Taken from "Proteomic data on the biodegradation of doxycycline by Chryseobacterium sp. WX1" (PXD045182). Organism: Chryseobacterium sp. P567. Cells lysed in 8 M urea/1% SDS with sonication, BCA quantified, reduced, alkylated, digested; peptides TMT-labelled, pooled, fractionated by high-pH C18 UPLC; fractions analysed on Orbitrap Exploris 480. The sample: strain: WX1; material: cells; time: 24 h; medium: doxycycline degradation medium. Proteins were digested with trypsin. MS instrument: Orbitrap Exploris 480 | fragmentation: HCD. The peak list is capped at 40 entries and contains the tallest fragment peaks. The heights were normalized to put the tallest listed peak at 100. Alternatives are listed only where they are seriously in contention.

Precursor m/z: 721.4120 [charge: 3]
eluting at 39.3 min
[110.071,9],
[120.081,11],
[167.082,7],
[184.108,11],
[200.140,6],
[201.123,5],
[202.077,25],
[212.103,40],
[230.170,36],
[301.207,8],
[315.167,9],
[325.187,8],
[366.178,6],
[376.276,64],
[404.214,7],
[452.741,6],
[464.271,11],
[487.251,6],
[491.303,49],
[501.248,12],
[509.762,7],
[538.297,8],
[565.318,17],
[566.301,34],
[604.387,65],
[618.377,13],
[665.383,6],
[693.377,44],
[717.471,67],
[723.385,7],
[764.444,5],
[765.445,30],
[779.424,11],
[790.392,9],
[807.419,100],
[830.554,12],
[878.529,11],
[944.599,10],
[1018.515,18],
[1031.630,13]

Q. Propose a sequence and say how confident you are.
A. [TMT6plex]-AYTQNPNLSNILLDK[TMT6plex] 99%

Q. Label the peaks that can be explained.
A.
- y1, 376.276
- y2, 491.303
- y3, 604.387
- y4, 717.471
- y5, 830.554
- y6, 944.599
- y7, 1031.630
- b1, 301.207
- b2, 464.271
- b3, 565.318
- b4, 693.377
- b5, 807.419
- b7, 1018.515
- b5-NH3, 790.392
- a4, 665.383
- a5, 779.424
- NP-CO internal, 184.108
- LS internal, 201.123
- NP internal, 212.103
- NLS internal, 315.167
- PNL internal, 325.187
- intact tag, 230.170